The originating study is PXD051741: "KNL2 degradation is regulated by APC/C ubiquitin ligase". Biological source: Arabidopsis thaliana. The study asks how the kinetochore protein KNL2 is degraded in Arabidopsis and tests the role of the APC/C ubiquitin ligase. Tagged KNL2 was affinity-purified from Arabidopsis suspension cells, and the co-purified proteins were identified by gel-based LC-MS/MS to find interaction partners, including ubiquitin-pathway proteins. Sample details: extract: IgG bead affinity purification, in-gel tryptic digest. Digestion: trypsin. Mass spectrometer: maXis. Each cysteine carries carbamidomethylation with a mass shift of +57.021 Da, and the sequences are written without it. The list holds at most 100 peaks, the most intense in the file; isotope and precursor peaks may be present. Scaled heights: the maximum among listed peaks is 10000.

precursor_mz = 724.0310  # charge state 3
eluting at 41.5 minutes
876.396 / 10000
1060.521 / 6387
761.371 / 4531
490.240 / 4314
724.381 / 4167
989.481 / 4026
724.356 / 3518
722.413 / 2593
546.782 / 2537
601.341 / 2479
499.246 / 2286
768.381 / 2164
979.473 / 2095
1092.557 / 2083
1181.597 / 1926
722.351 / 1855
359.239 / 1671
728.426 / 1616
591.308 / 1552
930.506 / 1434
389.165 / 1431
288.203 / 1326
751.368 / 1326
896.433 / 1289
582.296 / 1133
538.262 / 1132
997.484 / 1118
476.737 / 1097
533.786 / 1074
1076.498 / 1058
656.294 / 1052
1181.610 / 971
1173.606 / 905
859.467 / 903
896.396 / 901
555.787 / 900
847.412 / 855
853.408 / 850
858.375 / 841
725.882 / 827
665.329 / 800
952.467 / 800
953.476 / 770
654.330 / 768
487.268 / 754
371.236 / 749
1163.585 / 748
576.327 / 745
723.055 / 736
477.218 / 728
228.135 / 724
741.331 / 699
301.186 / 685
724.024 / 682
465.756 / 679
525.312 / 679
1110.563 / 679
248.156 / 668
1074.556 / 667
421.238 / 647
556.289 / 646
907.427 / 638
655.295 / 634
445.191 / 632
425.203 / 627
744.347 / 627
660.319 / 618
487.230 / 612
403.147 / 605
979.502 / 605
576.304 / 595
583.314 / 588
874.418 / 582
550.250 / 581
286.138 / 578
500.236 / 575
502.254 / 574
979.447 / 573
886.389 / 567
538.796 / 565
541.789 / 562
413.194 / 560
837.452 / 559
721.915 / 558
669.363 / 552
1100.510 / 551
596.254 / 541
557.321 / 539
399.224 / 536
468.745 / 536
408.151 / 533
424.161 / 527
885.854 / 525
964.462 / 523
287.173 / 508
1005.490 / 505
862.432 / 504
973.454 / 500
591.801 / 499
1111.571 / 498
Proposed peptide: NQFHQIQTLAIDCNQALR
Confidence: 99%
PTMs: only the fixed ones; Theoretical neutral mass: 2169.0749 Da; Precursor error: -1.7 ppm; Protein match: Kinetochore protein NDC80 homolog (NDC80, Q9M1G5); Neutral mass: 2169.071 Da
Ion assignments: y7 at 876.396 | y9 at 1060.521 | y6 at 761.371 | b8-H2O 2+ at 490.240 | y8 at 989.481 | b9-H2O 2+ at 546.782 | y5 at 601.341 | b8 2+ at 499.246 | b6 at 768.381 | b8-H2O at 979.473 | b9-H2O at 1092.557 | y3 at 359.239 | b10 2+ at 591.308 | y2 at 288.203 | b7 at 896.433 | b10-H2O 2+ at 582.296 | b8 at 997.484 | b10 at 1181.610 | y10 at 1173.606 | b9 2+ at 555.787 | b10-H2O at 1163.585 | b9 at 1110.563 | b9 2+ isotope at 556.289 | b5 at 655.295 | y6-NH3 at 744.347 | internal QFH at 413.194 | b9 isotope at 1111.571